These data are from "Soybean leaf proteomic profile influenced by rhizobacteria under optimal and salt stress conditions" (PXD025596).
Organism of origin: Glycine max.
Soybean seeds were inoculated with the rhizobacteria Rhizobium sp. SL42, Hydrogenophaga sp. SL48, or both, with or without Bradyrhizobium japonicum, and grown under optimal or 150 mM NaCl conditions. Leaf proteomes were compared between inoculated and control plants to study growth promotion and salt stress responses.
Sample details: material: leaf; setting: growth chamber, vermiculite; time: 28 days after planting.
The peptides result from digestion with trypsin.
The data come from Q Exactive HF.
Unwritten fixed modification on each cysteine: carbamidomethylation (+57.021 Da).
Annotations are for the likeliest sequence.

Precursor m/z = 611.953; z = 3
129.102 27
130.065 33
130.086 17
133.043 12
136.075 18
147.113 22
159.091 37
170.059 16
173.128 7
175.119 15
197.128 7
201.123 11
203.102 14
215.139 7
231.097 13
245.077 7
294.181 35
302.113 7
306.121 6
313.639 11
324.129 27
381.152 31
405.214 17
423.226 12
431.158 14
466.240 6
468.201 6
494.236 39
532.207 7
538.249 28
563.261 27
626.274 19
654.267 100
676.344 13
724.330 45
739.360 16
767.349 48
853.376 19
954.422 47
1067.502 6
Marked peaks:
* 129.102 = y1-H2O
* 130.086 = y1-NH3
* 133.043 = C(cam) immonium
* 147.113 = y1
* 159.091 = W immonium
* 197.128 = int. LT-H2O
* 203.102 = int. TE-CO
* 215.139 = int. LT
* 231.097 = int. TE
* 245.077 = int. DE
* 294.181 = y2
* 302.113 = int. WD
* 306.121 = b3-H2O
* 324.129 = b3
* 381.152 = b4
* 405.214 = y3-H2O
* 423.226 = y3
* 431.158 = int. EWD
* 466.240 = a5
* 468.201 = int. HGLC
* 494.236 = b5
* 532.207 = int. TEWD
* 538.249 = y4
* 626.274 = a6
* 654.267 = b6
* 724.330 = y5
* 739.360 = a7
* 767.349 = b7
* 853.376 = y6
* 954.422 = y7
* 1067.502 = y8
Proposed peptide: DAHGLCILTEWDEFK, probability 0.80 or DAHGICILTEWDEFK, probability 0.15
Precursor neutral mass: 1832.837 Da